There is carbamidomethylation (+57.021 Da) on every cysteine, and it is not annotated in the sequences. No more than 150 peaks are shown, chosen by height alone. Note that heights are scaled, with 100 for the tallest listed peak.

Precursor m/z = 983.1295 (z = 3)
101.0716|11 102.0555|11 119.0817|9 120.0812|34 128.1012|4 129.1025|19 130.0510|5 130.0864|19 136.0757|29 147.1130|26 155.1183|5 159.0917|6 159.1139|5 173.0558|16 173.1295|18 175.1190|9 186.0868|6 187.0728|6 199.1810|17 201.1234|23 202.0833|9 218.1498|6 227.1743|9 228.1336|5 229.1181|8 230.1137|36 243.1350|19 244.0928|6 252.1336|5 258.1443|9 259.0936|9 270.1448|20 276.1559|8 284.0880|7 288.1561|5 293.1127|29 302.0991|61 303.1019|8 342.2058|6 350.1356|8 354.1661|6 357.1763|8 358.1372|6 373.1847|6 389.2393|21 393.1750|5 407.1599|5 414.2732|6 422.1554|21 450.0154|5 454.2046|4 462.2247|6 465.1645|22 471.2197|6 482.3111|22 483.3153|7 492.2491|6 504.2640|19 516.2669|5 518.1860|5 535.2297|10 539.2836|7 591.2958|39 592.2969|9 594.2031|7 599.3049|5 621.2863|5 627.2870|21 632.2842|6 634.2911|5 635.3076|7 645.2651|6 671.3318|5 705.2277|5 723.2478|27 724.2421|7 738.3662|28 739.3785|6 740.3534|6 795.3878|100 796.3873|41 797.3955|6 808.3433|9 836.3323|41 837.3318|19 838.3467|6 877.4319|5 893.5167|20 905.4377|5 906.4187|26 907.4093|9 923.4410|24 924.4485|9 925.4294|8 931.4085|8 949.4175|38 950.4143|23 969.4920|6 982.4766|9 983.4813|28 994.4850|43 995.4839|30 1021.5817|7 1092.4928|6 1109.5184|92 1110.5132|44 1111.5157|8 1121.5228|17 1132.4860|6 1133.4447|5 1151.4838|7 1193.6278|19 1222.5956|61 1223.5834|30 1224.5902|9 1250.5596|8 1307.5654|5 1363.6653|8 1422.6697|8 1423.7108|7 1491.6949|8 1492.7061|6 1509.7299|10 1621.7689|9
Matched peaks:
147.1130	y1 +K
276.1559	y2 +E
389.2393	y3 +L
504.2640	y4 +D
591.2958	y5 +S
738.3662	y6 +F
795.3878	y7 +G
923.4410	y8 +Q
462.2247	y8(2+)
994.4850	y9 +A
1109.5184	y10 +D
1222.5956	y11 +L
1509.7299	y14 +SSL
173.0558	b2 +DG
302.0991	b3 +E
465.1645	b4 +Y
594.2031	b5 +E
723.2478	b6 +E
836.3323	b7 +L
949.4175	b8 +L
129.1025	y1-H2O
130.0864	y1-NH3
258.1443	y2-H2O
905.4377	y8-H2O
906.4187	y8-NH3
1092.4928	y10-NH3
284.0880	b3-H2O
705.2277	b6-H2O
931.4085	b8-H2O
1132.4860	b10-H2O
173.1295	internal SI-CO
186.0868	internal QG
187.0728	internal GE
199.1810	internal LL-CO
201.1234	internal SI
202.0833	internal NS
227.1743	internal LL
228.1336	internal LN
229.1181	internal LD
243.1350	internal EL
259.0936	internal EE
270.1448	internal SSI-H2O
288.1561	internal SSI
293.1127	internal EY
350.1356	internal GEY
422.1554	internal EYE
101.0716	imm(Q)
102.0555	imm(E)
120.0812	imm(F)
136.0757	imm(Y)
303.1019	b3+i
592.2969	y5+i
796.3873	y7+i
797.3955	y7+2i
837.3318	b7+i
924.4485	y8+i
950.4143	b8+i
995.4839	y9+i
1110.5132	y10+i
1111.5157	y10+2i
Possible identities:
- DGEYEELLNSSSISSLLDAQGFSDLEK at M+1 - good
Mods: none | Matched intensity: 70% | Bond coverage: 19 of 26 | Protein's organism: Homo sapiens | Observed mass: 2946.367 Da (M+1 peak)

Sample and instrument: Sample: Homo sapiens. Experimental condition: material: kidney tissue; method: LC-MS/MS, Q Exactive HF. Digestion was done with trypsin. Fragmentation method: HCD.